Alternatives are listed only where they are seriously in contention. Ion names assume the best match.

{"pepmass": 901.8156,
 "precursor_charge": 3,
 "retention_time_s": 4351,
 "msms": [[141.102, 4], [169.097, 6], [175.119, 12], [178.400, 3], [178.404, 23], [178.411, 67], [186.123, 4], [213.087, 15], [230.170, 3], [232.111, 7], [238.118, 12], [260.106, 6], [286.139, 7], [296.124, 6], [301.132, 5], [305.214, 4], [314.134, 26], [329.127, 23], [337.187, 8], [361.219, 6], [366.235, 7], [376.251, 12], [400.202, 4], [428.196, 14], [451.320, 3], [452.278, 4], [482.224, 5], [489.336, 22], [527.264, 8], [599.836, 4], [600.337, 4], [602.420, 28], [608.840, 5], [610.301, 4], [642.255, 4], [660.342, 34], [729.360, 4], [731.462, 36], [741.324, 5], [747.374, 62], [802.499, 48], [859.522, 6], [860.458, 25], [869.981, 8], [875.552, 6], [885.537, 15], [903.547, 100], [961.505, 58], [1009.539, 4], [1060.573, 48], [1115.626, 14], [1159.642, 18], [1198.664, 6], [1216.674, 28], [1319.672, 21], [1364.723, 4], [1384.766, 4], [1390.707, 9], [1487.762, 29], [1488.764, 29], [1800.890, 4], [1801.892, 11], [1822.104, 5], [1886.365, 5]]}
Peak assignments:
m/z 141.102: internal PA-CO
m/z 169.097: internal PA
m/z 175.119: y1
m/z 213.087: internal PD
m/z 232.111: internal C[Carbamidomethyl]V-CO
m/z 260.106: internal C[Carbamidomethyl]V
m/z 296.124: internal TPD-H2O
m/z 305.214: intact tag
m/z 314.134: internal TPD
m/z 329.127: internal PAC[Carbamidomethyl]
m/z 361.219: y3
m/z 376.251: b1
m/z 428.196: internal PAC[Carbamidomethyl]V
m/z 482.224: internal PDTPA
m/z 489.336: b2
m/z 527.264: internal PAC[Carbamidomethyl]VV
m/z 602.420: b3
m/z 642.255: internal PDTPAC[Carbamidomethyl]
m/z 660.342: y6
m/z 729.360: y7-H2O
m/z 731.462: b4
m/z 747.374: y7
m/z 802.499: b5
m/z 860.458: y8
m/z 875.552: a6
m/z 885.537: b6-H2O
m/z 903.547: b6
m/z 961.505: y9
m/z 1060.573: y10
m/z 1115.626: b8
m/z 1159.642: y11
m/z 1198.664: b9-H2O
m/z 1216.674: b9
m/z 1319.672: y12
m/z 1384.766: b11
m/z 1390.707: y13
m/z 1487.762: y14
m/z 1488.764: y14 M+1
m/z 1800.890: y17
Suggested sequence: [TMTpro]-ALLEATPDTPAC[Carbamidomethyl]VVTLSGNQSVR (very strong)
Formula: C109[13C]7H196N30[15N]2O39S
Calculated mass: 2702.4234 Da
Precursor mass error: +0.6 ppm
Matched intensity: 79%
Backbone bonds with an ion: 18 of 22
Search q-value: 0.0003
From protein: ATP-dependent 6-phosphofructokinase, liver type (PFKL, P17858)
Residues: 323-345
Measured neutral mass: 2702.425 Da
Termini: one end was not made by the enzyme
Order not shown by the fragments: P7-D8, G18-Q20, S21-V22

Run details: The sample was taken from Homo sapiens. Sample conditions: strain: HCT116; material: cell lysate; extract: soluble fraction after 48-58 °C heat gradient; multiplexed treatments: water control, O-acetyl-ADP-ribose, ADP-ribose, nicotinamide, NAD, AMP (1 mM each). Proteolysis: trypsin. Mass spectrometer Orbitrap Fusion Lumos, fragmentation HCD.